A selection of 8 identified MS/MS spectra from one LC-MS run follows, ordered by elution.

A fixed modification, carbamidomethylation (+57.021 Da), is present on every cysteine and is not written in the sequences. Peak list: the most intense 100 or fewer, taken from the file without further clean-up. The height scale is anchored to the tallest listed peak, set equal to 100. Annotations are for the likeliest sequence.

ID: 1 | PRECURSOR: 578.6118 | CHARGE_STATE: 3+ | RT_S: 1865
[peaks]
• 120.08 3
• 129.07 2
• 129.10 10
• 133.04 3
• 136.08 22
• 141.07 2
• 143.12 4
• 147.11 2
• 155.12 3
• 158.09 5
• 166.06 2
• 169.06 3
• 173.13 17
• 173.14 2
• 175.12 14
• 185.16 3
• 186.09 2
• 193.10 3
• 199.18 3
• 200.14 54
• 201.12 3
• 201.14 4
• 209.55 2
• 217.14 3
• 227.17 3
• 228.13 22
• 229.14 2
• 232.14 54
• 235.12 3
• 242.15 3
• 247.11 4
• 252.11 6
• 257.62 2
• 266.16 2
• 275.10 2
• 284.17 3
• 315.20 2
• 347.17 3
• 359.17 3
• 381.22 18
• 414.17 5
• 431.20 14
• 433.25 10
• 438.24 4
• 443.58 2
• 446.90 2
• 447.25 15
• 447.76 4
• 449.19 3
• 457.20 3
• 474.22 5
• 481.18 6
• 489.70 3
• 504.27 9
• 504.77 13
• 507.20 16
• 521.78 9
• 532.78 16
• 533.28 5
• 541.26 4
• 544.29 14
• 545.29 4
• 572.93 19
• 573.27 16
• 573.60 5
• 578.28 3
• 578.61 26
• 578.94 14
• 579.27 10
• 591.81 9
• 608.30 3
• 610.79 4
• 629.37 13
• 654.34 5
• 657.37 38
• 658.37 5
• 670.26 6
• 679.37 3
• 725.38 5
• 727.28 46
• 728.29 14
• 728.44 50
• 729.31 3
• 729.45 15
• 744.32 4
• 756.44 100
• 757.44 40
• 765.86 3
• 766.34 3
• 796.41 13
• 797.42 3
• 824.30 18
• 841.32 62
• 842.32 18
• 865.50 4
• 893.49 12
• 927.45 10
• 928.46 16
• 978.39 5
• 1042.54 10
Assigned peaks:
133.04: imm C(cam)
136.08: imm Y
158.09: y_1-NH3
175.12: y_1
199.18: int. LI-CO
227.17: int. LI
232.14: y_2
247.11: a_2
252.11: int. HN
275.10: b_2
347.17: y_3
414.17: b_3-NH3
431.20: b_3
433.25: int. YRL
438.24: b_7-H2O^2
447.25: b_7^2
447.76: b_7^2 13C
481.18: y_8-NH3^2
489.70: y_8^2
504.27: b_8^2
507.20: y_4
532.78: b_9^2
544.29: b_4
545.29: b_4 13C
572.93: precursor-NH3^3
573.27: precursor-NH3^3 13C
573.60: precursor-NH3^3 13C2
578.61: precursor^3
578.94: precursor^3 13C
579.27: precursor^3 13C2
629.37: a_5
657.37: b_5
658.37: b_5 13C
670.26: y_5
727.28: y_6
728.29: y_6 13C
728.44: a_6
729.45: a_6 13C
756.44: b_6
757.44: b_6 13C
824.30: y_7-NH3
841.32: y_7
842.32: y_7 13C
865.50: a_7
893.49: b_7
978.39: y_8
Candidate: (pyro)-QYRLIVHNGYCDGR (firm)

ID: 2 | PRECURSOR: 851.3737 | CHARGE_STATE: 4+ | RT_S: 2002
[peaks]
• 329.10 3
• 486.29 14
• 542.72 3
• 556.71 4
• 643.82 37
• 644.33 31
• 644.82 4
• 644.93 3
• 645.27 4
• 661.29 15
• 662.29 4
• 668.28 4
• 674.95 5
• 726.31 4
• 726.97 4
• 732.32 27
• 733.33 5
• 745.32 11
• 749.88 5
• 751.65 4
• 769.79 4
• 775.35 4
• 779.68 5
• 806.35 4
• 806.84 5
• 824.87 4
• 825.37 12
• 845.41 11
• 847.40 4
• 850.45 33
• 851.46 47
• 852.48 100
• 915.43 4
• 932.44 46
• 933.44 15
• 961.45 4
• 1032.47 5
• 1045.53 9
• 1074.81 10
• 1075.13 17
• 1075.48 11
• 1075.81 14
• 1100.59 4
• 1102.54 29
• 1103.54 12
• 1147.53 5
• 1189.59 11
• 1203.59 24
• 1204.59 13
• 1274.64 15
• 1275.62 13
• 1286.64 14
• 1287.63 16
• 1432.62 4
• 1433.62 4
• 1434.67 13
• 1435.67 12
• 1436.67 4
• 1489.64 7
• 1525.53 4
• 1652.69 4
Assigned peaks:
661.29: y_5
662.29: y_5 13C
732.32: y_6
733.33: y_6 13C
845.41: y_7
915.43: y_8-NH3
932.44: y_8
933.44: y_8 13C
1045.53: y_9
1102.54: y_10
1103.54: y_10 13C
1203.59: y_11
1204.59: y_11 13C
1274.64: y_12
1434.67: y_13
1435.67: y_13 13C
1436.67: y_13 13C2
Candidate: (carb)-M(ox)VQEQCCHSQLEELHCATGISLANEQDR (good)

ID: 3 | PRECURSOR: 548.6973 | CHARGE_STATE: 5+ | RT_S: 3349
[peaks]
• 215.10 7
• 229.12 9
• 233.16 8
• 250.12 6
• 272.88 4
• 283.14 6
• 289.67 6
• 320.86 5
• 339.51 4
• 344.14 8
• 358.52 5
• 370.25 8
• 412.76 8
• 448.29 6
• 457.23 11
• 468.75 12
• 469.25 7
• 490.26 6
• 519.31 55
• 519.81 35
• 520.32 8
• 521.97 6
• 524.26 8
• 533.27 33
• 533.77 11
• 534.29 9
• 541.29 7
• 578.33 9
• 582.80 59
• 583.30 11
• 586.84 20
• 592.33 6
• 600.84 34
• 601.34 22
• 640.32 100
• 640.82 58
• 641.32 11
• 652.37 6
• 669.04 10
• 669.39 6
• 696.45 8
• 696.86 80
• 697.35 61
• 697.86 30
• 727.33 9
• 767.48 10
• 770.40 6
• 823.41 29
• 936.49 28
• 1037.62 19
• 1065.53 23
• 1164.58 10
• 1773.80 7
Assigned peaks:
215.10: int. DV
229.12: int. LD
344.14: int. DVE
412.76: b_8^2
457.23: int. LDVE
468.75: y_8^2
469.25: y_8^2 13C
519.31: b_10^2
519.81: b_10^2 13C
520.32: b_10^2 13C2
524.26: y_9-H2O^2
533.27: y_9^2
533.77: y_9^2 13C
582.80: y_10^2
583.30: y_10^2 13C
592.33: b_11-NH3^2
600.84: b_11^2
601.34: b_11^2 13C
640.32: y_11^2
640.82: y_11^2 13C
641.32: y_11^2 13C2
696.45: b_6
696.86: y_12^2
767.48: b_7
770.40: y_13^2
823.41: y_7
936.49: y_8
1037.62: b_10
1065.53: y_9
1164.58: y_10
Candidate: ARKQIVAGVNYFLDVELGRTTCTK (good)

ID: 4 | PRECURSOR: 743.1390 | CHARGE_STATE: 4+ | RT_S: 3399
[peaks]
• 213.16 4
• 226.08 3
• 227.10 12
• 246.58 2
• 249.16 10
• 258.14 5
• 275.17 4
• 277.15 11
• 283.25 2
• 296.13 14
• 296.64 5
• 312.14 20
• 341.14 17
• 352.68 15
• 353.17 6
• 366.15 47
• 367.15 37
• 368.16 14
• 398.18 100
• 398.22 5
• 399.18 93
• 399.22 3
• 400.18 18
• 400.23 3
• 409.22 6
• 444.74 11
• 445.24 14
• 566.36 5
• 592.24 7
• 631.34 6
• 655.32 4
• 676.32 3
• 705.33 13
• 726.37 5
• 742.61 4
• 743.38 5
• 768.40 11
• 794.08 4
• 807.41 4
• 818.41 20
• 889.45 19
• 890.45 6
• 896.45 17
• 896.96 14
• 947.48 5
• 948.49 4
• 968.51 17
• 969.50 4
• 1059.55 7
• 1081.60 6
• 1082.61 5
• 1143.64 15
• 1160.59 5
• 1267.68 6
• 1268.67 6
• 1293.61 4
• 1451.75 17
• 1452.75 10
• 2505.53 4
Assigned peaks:
227.10: int. PE
258.14: y_2-NH3
275.17: y_2
296.13: b_7-H2O^2
296.64: b_7-H2O^2 13C
341.14: int. PEN
352.68: b_8-H2O^2
353.17: b_8-H2O^2 13C
409.22: b_9-H2O^2
444.74: b_10-H2O^2
445.24: b_10-H2O^2 13C
592.24: b_7-NH3
631.34: y_5
705.33: b_8-NH3
726.37: y_12^2
768.40: y_6
818.41: b_9-NH3
889.45: b_10-NH3
890.45: b_10-NH3 13C
896.45: y_15^2
896.96: y_15^2 13C
947.48: y_27^3
968.51: y_8
1059.55: b_12-NH3
1081.60: y_9
1160.59: b_13-NH3
1267.68: y_10
1268.67: y_10 13C
1451.75: y_12
1452.75: y_12 13C
Candidate: QAAGSGHLLALGTPENPSWLSLHLQDQK at M+1 (good)

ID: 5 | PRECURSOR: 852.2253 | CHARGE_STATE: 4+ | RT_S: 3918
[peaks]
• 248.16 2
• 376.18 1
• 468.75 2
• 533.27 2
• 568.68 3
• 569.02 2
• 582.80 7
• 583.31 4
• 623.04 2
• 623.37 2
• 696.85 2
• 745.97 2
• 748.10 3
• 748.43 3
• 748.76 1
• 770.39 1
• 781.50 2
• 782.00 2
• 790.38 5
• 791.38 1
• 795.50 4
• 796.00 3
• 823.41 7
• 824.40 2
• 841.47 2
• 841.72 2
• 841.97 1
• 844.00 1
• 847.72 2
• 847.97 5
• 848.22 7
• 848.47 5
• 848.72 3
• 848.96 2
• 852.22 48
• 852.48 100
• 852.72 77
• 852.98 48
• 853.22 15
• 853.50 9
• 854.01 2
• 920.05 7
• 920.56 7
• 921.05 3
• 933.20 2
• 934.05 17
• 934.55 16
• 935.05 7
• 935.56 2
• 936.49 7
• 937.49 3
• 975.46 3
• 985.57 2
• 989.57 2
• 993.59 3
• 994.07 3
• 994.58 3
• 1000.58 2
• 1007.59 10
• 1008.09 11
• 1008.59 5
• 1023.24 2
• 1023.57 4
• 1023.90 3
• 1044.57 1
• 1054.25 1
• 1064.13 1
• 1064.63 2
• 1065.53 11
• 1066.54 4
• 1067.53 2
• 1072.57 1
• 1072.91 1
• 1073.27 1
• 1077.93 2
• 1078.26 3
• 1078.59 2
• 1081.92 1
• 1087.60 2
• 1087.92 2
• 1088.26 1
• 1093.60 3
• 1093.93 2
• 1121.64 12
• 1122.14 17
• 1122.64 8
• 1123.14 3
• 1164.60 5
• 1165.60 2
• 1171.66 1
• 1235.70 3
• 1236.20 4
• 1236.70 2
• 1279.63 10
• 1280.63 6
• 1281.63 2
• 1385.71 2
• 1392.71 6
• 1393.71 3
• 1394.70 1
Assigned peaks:
248.16: y_2
376.18: int. FLD
468.75: y_8^2
533.27: y_9^2
568.68: b_16^3
569.02: b_16^3 13C
582.80: y_10^2
583.31: y_10^2 13C
623.04: b_17^3
623.37: b_17^3 13C
696.85: y_12^2
745.97: b_14^2
748.10: b_20^3
748.43: b_20^3 13C
748.76: b_20^3 13C2
770.39: y_13^2
795.50: b_15^2
796.00: b_15^2 13C
823.41: y_7
824.40: y_7 13C
847.72: precursor-H2O^4
847.97: precursor-NH3^4
848.22: precursor-NH3^4 13C
848.47: precursor-NH3^4 13C2
848.72: precursor-NH3^4 13C3
852.22: precursor^4
852.48: precursor^4 13C
934.05: b_17^2
934.55: b_17^2 13C
935.05: b_17^2 13C2
935.56: b_17^2 13C3
936.49: y_8
937.49: y_8 13C
1007.59: b_18^2
1008.09: b_18^2 13C
1008.59: b_18^2 13C2
1064.13: b_19^2
1064.63: b_19^2 13C
1065.53: y_9
1066.54: y_9 13C
1067.53: y_9 13C2
1121.64: b_20^2
1122.14: b_20^2 13C
1122.64: b_20^2 13C2
1123.14: b_20^2 13C3
1164.60: y_10
1165.60: y_10 13C
1235.70: b_22^2
1236.20: b_22^2 13C
1236.70: b_22^2 13C2
1279.63: y_11
1280.63: y_11 13C
1281.63: y_11 13C2
1392.71: y_12
1393.71: y_12 13C
Candidate: ALQVVRARKQIVAGVNYFLDVELGRTTCTK (firm)

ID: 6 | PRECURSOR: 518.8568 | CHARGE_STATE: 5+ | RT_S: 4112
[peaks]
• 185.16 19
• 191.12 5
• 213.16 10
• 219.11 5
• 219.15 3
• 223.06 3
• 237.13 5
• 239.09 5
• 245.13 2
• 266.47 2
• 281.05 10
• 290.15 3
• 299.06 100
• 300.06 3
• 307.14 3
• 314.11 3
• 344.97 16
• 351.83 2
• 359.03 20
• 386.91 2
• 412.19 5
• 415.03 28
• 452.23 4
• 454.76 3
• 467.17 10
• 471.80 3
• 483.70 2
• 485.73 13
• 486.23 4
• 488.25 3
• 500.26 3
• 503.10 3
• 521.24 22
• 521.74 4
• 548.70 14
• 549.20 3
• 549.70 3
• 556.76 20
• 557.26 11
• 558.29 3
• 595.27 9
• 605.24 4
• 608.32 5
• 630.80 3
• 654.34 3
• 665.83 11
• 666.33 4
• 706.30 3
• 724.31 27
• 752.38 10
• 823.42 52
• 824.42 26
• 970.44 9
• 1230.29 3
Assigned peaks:
290.15: int. FAA
307.14: y_2
412.19: y_6^2
467.17: y_3
485.73: y_7^2
486.23: y_7^2 13C
521.24: y_8^2
521.74: y_8^2 13C
556.76: y_9^2
557.26: y_9^2 13C
558.29: b_5
595.27: y_4
608.32: b_11^2
654.34: b_6-NH3
665.83: b_12^2
666.33: b_12^2 13C
706.30: y_5-H2O
724.31: y_5
970.44: y_7
Candidate: ATKEQLKAVMDDFAAFVEKCCK at M+1 (good)

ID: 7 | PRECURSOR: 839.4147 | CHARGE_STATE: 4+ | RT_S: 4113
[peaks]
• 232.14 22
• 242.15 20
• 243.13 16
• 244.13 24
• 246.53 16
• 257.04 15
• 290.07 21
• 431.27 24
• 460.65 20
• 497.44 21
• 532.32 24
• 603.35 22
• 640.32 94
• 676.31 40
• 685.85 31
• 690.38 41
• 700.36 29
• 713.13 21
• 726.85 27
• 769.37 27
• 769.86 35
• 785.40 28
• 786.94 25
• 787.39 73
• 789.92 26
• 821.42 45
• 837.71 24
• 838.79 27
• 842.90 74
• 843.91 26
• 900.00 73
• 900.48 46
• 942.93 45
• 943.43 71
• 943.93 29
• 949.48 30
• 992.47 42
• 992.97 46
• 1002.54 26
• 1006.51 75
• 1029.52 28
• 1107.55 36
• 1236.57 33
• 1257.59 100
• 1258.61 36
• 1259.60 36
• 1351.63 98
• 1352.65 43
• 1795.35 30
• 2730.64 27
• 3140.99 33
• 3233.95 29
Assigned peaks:
232.14: y_2
242.15: int. LQ
244.13: b_2
431.27: y_4
532.32: y_5
603.35: y_6
640.32: b_6
676.31: y_13^2
685.85: b_12^2
690.38: y_7
769.37: y_15^2
787.39: b_7
821.42: y_8
842.90: y_16^2
900.48: b_8
942.93: y_18^2
943.43: y_18^2 13C
943.93: y_18^2 13C2
949.48: y_9
992.47: y_19^2
992.97: y_19^2 13C
1006.51: y_10
1107.55: y_11
1236.57: y_12
1257.59: b_11
1351.63: y_13
1352.65: b_12-H2O
Candidate: KDPEGLFLQDNIVAEFSVDETGQMSATAKGR at M+1 (good)

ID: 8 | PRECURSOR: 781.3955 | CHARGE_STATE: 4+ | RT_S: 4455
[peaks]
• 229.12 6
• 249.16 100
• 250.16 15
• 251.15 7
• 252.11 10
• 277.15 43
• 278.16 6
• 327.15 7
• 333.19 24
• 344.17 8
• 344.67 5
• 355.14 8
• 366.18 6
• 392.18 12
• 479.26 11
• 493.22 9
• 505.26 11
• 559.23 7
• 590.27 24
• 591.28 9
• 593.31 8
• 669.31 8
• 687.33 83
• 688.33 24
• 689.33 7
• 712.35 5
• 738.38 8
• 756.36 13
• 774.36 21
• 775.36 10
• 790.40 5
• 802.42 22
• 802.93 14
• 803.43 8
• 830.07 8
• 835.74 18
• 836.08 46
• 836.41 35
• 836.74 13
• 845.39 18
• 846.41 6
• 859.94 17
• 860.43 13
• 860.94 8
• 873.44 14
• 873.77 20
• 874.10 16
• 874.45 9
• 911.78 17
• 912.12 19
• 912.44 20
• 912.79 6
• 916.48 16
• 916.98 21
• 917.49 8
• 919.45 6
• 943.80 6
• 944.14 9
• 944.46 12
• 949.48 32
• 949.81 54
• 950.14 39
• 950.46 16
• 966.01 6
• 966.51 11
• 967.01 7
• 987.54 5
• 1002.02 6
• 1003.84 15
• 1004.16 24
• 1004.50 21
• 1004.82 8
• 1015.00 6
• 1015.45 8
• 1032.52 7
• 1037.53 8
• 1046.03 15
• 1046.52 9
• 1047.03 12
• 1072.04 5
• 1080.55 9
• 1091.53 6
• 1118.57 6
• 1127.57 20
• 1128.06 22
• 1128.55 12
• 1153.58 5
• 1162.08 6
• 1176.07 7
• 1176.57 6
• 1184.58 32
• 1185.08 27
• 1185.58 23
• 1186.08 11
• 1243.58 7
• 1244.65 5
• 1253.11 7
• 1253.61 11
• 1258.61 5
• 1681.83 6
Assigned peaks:
229.12: int. LD
249.16: a_2
250.16: a_2 13C
251.15: int. IH
252.11: int. HN
277.15: b_2
278.16: b_2 13C
333.19: y_2
344.17: y_5^2
344.67: y_5^2 13C
355.14: int. PPC
366.18: int. DIH
392.18: int. YLD
479.26: int. LDIH
493.22: y_3
505.26: b_4
590.27: y_4
591.28: y_4 13C
687.33: y_5
688.33: y_5 13C
689.33: y_5 13C2
712.35: y_23^4
738.38: y_12^2
756.36: y_6-H2O
774.36: y_6
775.36: y_6 13C
802.42: y_13^2
802.93: y_13^2 13C
803.43: y_13^2 13C2
835.74: y_20^3
836.08: y_20^3 13C
836.41: y_20^3 13C2
836.74: y_20^3 13C3
845.39: y_7
859.94: y_14^2
860.43: y_14^2 13C
860.94: y_14^2 13C2
873.44: y_21^3
873.77: y_21^3 13C
874.10: y_21^3 13C2
911.78: y_22^3
912.12: y_22^3 13C
912.44: y_22^3 13C2
916.48: y_15^2
916.98: y_15^2 13C
949.48: y_23^3
949.81: y_23^3 13C
950.14: y_23^3 13C2
966.01: y_16^2
966.51: y_16^2 13C
967.01: y_16^2 13C2
1003.84: y_24^3
1004.16: y_24^3 13C
1004.50: y_24^3 13C2
1004.82: y_24^3 13C3
1032.52: b_8
1037.53: y_17-NH3^2
1046.03: y_17^2
1091.53: y_9
1118.57: y_18-H2O^2
1127.57: y_18^2
1128.06: y_18^2 13C
1176.07: y_19-NH3^2
1176.57: y_19-NH3^2 13C
1184.58: y_19^2
1185.08: y_19^2 13C
1185.58: y_19^2 13C2
1186.08: y_19^2 13C3
1253.11: y_20^2
1253.61: y_20^2 13C
Candidate: LYLDIHNYCVLDKLRDFVASPPCWK (firm)

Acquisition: Organism of origin: Homo sapiens. Recorded for this sample: material: urine; method: MStern blot, Q Exactive, 75 min gradient, DDA. The peptides come from proteins digested with trypsin. Precursor fragmentation: HCD.